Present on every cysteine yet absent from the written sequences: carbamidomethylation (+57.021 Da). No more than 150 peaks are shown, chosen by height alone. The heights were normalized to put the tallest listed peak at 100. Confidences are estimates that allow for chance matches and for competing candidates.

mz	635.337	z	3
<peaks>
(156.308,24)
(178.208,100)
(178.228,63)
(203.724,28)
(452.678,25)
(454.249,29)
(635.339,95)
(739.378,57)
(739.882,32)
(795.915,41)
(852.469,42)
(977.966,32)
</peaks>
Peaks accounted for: 739.378 = y11++, 795.915 = y12++ +I, 852.469 = y13++ +L, 454.249 = b7++, 635.339 = precursor+++, 739.882 = y11++ M+1
Possible sequences:
- AELIK[+114.0429]THHNDTELIR (probable)
Mods: a diglycine remnant of ubiquitin on K5 | Theoretical neutral mass: 1902.9912 Da | Share of listed intensity explained: 52% | Backbone bonds with an ion: 4 of 14 | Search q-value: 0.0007 | Organism: Homo sapiens | Precursor neutral mass: 1902.989 Da | Stretches of unproven order: A1-E2, K5-H7, H8-R15

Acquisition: This one is from Homo sapiens. Recorded for this sample: strain: HEK293T; material: cells; extract: K-ε-GG ubiquitin remnant peptide enrichment. Protein digestion was performed with trypsin. Fragmentation: HCD; instrument: Orbitrap Fusion Lumos.